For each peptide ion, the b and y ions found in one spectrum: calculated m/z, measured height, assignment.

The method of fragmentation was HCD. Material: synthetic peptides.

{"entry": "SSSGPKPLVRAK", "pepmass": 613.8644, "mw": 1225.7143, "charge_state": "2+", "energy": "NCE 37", "peak_mz": [147.113,175.071,218.150,342.232,374.251,454.806,473.319,483.316,505.293,526.832,540.812,570.348,586.404,683.456,811.551,908.604,965.625,1052.657], "h": [9.9,8.8,2.0,4.4,4.4,4.1,2.0,6.0,8.1,14.8,3.2,9.0,3.8,100.0,6.9,15.6,10.5,4.5], "ann": ["y1","b2","y2","y6²⁺","y3","y8²⁺","y4","y9²⁺","b10²⁺","y10²⁺","b11²⁺","y11²⁺","y5","y6","y7","y8","y9","y10"]}

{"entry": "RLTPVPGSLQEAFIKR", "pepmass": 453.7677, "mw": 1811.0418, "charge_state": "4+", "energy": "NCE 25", "peak_mz": [175.119,186.124,234.650,282.187,303.214,317.705,371.240,415.903,416.298,446.256,468.293,502.798,546.314,563.366,567.361,574.825,623.351,634.404,763.446,808.468,891.505,1004.589,1148.642], "h": [2.6,0.7,12.1,1.0,1.8,1.8,33.8,62.2,1.5,2.1,1.9,1.2,4.6,3.2,31.0,14.6,100.0,3.7,4.0,0.6,3.5,0.9,1.1], "ann": ["y1","b3²⁺","b4²⁺","y4²⁺","y2","y5²⁺","b3","y11³⁺","y3","y7²⁺","b4","y8²⁺","y9²⁺","y4","b5","y10²⁺","y11²⁺","y5","y6","b8","y7","y8","y10"]}

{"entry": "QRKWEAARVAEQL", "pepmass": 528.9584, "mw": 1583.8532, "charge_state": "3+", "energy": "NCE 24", "peak_mz": [132.102,260.160,285.167,300.174,364.696,389.203,400.214,413.262,429.246,435.733,460.240,513.783,563.317,586.807,598.836,599.341,663.357,715.410,727.387,728.384,786.447,857.484,986.527], "h": [33.4,7.4,1.0,1.9,7.3,1.4,2.6,3.0,0.5,1.5,0.7,3.4,3.7,0.8,12.2,7.0,55.5,0.9,100.0,22.9,2.1,4.2,0.6], "ann": ["y1","y2","b2","b4²⁺","b5²⁺","y3","b6²⁺","b3","y8²⁺","b7²⁺","y4","b8²⁺","b9²⁺","y10²⁺","b10²⁺","b4","b11²⁺","y6","b12²⁺","b5","y7","y8","y9"]}

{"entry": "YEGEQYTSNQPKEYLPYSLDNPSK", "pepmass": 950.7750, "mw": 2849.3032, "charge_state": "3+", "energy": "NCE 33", "peak_mz": [147.113,234.145,293.113,331.198,350.135,445.241,479.177,510.753,560.267,567.295,607.236,760.384,770.299,825.922,923.447,946.973,990.489,1020.500,1041.013,1072.422,1122.545,1133.584,1186.574,1200.480,1251.095,1279.606,1296.647,1425.690,1553.785,1650.837], "h": [7.3,11.7,73.7,67.8,35.8,43.3,13.6,13.5,17.1,2.3,8.0,31.1,3.8,9.1,13.3,2.6,8.0,100.0,14.9,1.6,15.4,16.2,5.5,2.5,2.7,14.0,12.6,9.4,3.0,20.9], "ann": ["y1","y2","b2","y3","b3","y4","b4","y9²⁺","y5","y10²⁺","b5","y7","b6","y14²⁺","y8","y16²⁺","y17²⁺","y9","y18²⁺","b9","y19²⁺","y10","y20²⁺","b10","y21²⁺","y22²⁺","y11","y12","y13","y14"]}

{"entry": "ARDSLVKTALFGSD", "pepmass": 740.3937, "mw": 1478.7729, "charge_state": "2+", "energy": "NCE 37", "peak_mz": [134.045,221.077,228.146,278.098,343.172,385.730,425.167,430.204,436.253,471.772,528.314,538.251,543.289,601.848,630.359,642.357,770.452,838.430,871.500,942.537,1055.621,1202.689], "h": [14.6,36.0,7.5,13.4,9.7,2.4,15.5,9.6,15.3,21.6,3.6,3.6,34.1,2.3,2.6,100.0,44.1,4.2,7.9,18.2,13.7,2.7], "ann": ["y1","y2","b2","y3","b3","b7²⁺","y4","b4","b8²⁺","b9²⁺","b10²⁺","y5","b5","b11²⁺","b12²⁺","b6","b7","y8","b8","b9","b10","b11"]}

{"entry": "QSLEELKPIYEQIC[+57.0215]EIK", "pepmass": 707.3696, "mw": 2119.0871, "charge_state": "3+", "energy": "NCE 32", "peak_mz": [147.113,216.098,260.197,275.139,329.182,389.239,458.225,541.763,549.270,587.267,601.327,646.831,662.354,665.848,700.351,710.879,767.421,790.413,831.942,896.464,919.455,953.006,996.522,1082.519,1195.603,1292.656,1420.750], "h": [38.3,26.7,37.6,1.8,13.5,9.5,3.0,3.7,65.3,3.9,1.7,47.2,46.7,3.7,7.0,33.1,7.3,43.5,9.4,16.2,51.3,14.6,10.7,70.7,13.9,100.0,5.5], "ann": ["y1","b2","y2","y4²⁺","b3","y3","b4","y8²⁺","y4","b5","b10²⁺","y10²⁺","y5","b11²⁺","b6","y11²⁺","y12²⁺","y6","y13²⁺","y14²⁺","y7","y15²⁺","y16²⁺","y8","y9","y10","y11"]}

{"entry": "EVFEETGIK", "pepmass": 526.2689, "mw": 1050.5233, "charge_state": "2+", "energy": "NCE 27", "peak_mz": [147.113,229.118,260.197,317.218,338.679,376.187,412.213,418.266,461.748,505.229,547.309,634.272,676.351,792.341,823.420,922.488], "h": [11.5,26.9,2.5,10.9,0.6,1.7,93.5,23.6,2.2,0.4,54.8,0.2,66.1,0.2,100.0,2.1], "ann": ["y1","b2","y2","y3","y6²⁺","b3","y7²⁺","y4","y8²⁺","b4","y5","b5","y6","b7","y7","y8"]}

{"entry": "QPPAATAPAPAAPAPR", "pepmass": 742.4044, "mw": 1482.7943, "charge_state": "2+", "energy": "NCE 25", "peak_mz": [323.171,394.208,424.243,440.262,511.299,629.849,679.389,847.478,918.516,1019.563,1090.600], "h": [4.4,2.1,2.5,8.5,4.5,12.3,13.3,100.0,22.4,28.3,3.0], "ann": ["b3","b4","y9²⁺","y4","y5","y14²⁺","y7","y9","y10","y11","y12"]}

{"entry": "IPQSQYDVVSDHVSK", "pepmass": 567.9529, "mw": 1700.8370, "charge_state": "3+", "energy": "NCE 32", "peak_mz": [147.113,211.144,234.145,235.640,293.153,333.213,336.669,339.203,386.203,426.235,435.738,470.272,493.251,554.293,574.783,585.299,638.812,672.331,682.328,685.323,717.357,734.857,746.357,771.400,778.373,794.884,832.384,870.468,931.452,985.495,1030.520,1148.558,1232.579,1276.617,1363.649], "h": [5.5,5.7,11.7,3.6,1.4,6.8,13.5,3.9,22.4,2.7,6.8,19.1,2.4,21.9,2.6,12.8,0.6,100.0,7.6,2.1,7.1,0.5,4.1,60.6,1.4,17.0,50.0,14.3,15.9,11.1,0.9,5.4,0.9,0.7,3.8], "ann": ["y1","b2","y2","y4²⁺","y5²⁺","y3","y6²⁺","b3","y7²⁺","b4","y8²⁺","y4","y9²⁺","b5","y10²⁺","y5","y11²⁺","y6","y12²⁺","b12²⁺","b6","b13²⁺","y13²⁺","y7","b14²⁺","y14²⁺","b7","y8","b8","y9","b9","y10","b11","y11","y12"]}